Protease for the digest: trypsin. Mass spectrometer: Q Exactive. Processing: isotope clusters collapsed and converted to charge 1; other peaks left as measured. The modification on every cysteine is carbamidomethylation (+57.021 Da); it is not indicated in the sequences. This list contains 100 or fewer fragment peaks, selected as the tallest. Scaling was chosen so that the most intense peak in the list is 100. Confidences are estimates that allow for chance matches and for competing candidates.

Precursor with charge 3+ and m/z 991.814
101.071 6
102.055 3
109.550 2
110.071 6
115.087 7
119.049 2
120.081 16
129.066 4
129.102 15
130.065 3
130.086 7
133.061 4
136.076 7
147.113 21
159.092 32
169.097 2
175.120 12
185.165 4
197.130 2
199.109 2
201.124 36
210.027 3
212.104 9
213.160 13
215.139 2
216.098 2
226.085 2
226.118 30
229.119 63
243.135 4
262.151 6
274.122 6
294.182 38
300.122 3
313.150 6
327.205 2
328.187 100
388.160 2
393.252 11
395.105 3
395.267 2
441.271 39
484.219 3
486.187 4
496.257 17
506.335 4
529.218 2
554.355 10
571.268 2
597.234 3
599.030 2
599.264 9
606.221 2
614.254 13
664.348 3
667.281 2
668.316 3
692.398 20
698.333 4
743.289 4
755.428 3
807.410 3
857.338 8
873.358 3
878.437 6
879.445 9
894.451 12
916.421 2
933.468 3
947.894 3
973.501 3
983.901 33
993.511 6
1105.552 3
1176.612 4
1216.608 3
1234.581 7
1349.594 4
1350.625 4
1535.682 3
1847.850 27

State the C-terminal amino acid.
It is lysine (K).

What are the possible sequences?
DIVILNSWGQPQSWDENPSDGELVFK
How sure: 0.99

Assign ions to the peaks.
b3 (328.187) | b2 (229.119) | b4 (441.271) | y2 (294.182) | a2 (201.124) | imm W (159.092) | int QP (226.118) | y16 (1847.850) | y1 (147.113) | y6 (692.398) | y9^2 (496.257) | imm F (120.081) | y1-H2O (129.102) | int PQSWD (614.254) | int IV (213.160) | y8 (894.451) | y3 (393.252) | b5 (554.355) | int NP (212.104) | int PSDGEL (599.264) | y11 (1234.581) | y1-NH3 (130.086) | imm Q (101.071) | int PQS (313.150) | int IV-CO (185.165) | int PSDGE (486.187) | int EL (243.135) | y4 (506.335) | y10 (1105.552) | imm E (102.055) | y9-H2O (973.501) | b7 (755.428) | int QS (216.098) | y3^2 (197.130) | int NSW (388.160) | int EL-CO (215.139)

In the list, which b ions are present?
b2, b3, b4, b5 and b7.

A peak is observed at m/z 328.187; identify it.
The peak at m/z 328.187 is b3: the first 3 residues (DIV), charge 1+.